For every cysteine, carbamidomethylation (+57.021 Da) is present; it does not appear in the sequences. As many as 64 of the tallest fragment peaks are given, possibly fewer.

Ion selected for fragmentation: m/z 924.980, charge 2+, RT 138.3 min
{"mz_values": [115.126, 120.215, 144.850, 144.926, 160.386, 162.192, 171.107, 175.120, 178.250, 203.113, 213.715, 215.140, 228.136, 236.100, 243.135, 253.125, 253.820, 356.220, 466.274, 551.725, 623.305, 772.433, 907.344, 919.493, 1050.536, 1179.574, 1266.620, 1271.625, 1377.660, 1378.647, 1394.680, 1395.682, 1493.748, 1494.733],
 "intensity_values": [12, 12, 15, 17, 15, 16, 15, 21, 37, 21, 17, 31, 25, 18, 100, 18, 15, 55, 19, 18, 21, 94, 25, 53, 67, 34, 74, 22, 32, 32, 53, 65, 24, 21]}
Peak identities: y1+ +R at 175.120 | y7+ at 772.433 | y9+ +MF at 1050.536 | y11+ +SE at 1266.620 | y12+ +Q at 1394.680 | y13+ +V at 1493.748 | b2+ +EL at 243.135 | b3+ +L at 356.220 | y12-NH3+ at 1377.660 | a2+ at 215.140 | VQ internal at 228.136 | y12+ M+1 at 1395.682
Proposed sequence: ELLVQSEMFPLNTTAR
Conf.: very strong
Explained intensity: 58% | Cleavages seen: 7 of 15 | Protein: Probable GMP synthase [glutamine-hydrolyzing] (gmps-1, Q09580) | Species: Caenorhabditis elegans | Residues the ladder does not order: E1-L2, S6-E7, M8-F9, P10-A15

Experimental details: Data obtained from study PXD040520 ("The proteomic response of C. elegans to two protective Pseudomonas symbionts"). The sample was taken from Caenorhabditis elegans. Recorded for this sample: material: whole body; genotype: wild type; treatment: Pseudomonas lurida MYb11; time: 12 h post L4 (young adult); medium: peptone-free medium plates. The digesting enzyme was trypsin. The peptide ions were fragmented by HCD; the mass spectrometer was Orbitrap Fusion Lumos.